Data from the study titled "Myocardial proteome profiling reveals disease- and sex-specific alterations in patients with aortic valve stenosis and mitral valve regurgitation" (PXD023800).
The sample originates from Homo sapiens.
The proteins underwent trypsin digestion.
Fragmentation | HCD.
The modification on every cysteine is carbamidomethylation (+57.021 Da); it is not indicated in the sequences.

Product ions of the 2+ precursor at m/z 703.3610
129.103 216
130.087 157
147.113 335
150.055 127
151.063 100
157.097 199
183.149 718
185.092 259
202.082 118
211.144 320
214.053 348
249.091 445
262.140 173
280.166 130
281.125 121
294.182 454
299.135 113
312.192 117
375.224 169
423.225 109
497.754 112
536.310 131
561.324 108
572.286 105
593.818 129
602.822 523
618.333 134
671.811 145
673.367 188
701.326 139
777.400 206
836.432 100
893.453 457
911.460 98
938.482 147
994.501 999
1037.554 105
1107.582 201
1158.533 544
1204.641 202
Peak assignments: 994.501 y8 | 183.149 internal PI-CO | 602.822 y10²⁺ | 893.453 y7 | 294.182 y2 | 147.113 y1 | 211.144 internal PI | 185.092 internal SP | 129.103 y1-H2O | 1204.641 y10 | 1107.582 y9 | 157.097 internal SP-CO | 673.367 y5 | 130.087 y1-NH3 | 536.310 y4 | 593.818 y10-H2O²⁺ | 281.125 b4-H2O | 202.082 b3 | 312.192 internal PIT | 299.135 b4 | 497.754 y8²⁺ | 423.225 y3 | 836.432 y6
Plausible peptides:
  GGSPITGYHLEFK: very high, 99%
PTMs: none
Chemical formula: C65H96N16O19
Precursor mass error: +2.6 ppm
Bond coverage: 10 of 12
Peptide ends: one end was not made by the enzyme